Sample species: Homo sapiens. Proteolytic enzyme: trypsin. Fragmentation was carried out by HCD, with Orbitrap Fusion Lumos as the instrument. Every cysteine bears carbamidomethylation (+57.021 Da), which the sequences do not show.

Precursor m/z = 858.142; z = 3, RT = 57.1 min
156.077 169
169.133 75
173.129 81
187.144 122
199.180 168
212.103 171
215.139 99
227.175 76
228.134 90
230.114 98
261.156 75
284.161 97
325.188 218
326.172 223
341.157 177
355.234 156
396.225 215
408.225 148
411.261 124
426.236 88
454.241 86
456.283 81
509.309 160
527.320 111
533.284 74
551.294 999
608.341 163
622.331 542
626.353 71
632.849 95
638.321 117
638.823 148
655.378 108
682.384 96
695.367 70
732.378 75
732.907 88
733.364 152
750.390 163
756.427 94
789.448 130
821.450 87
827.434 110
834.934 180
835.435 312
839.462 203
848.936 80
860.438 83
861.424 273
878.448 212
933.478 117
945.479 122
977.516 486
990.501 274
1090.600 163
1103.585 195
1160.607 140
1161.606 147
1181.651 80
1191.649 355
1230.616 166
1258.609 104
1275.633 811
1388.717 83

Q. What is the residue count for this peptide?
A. Residues: 24.

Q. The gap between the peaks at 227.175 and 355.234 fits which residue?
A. The spacing of 128.059 matches glutamine (Q), whose residue mass is 128.059.

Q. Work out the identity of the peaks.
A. 156.077: y1 | 341.157: y3 | 454.241: y4 | 551.294: y5 | 622.331: y6 | 750.390: y7 | 878.448: y8 | 977.516: y9 | 1090.600: y10 | 1191.649: y11 | 227.175: b2 | 355.234: b3 | 456.283: b4 | 527.320: b5 | 655.378: b6 | 756.427: b7 | 1181.651: b11 | 733.364: y7-NH3 | 861.424: y8-NH3 | 509.309: b5-H2O | 839.462: b8-H2O | 199.180: a2 | 187.144: internal-TI-CO | 212.103: internal-QT-H2O | 215.139: internal-TI | 228.134: internal-VQ | 230.114: internal-QT | 325.188: internal-PVQ | 396.225: internal-PLGQ | 426.236: internal-TPVQ | 626.353: internal-PVQTVT

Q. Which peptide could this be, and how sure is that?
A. IIQTAQTTPVQTVTIVQQAPLGQH (prob. 99%)

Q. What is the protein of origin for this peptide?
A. Forkhead box protein K2 (FOXK2, Q01167), residues 545 to 568.

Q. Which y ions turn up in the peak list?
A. y1, y3, y4, y5, y6, y7, y8, y9, y10 and y11.

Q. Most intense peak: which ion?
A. For m/z 551.294, the assignment is y5: the last 5 residues (PLGQH), charge 1+.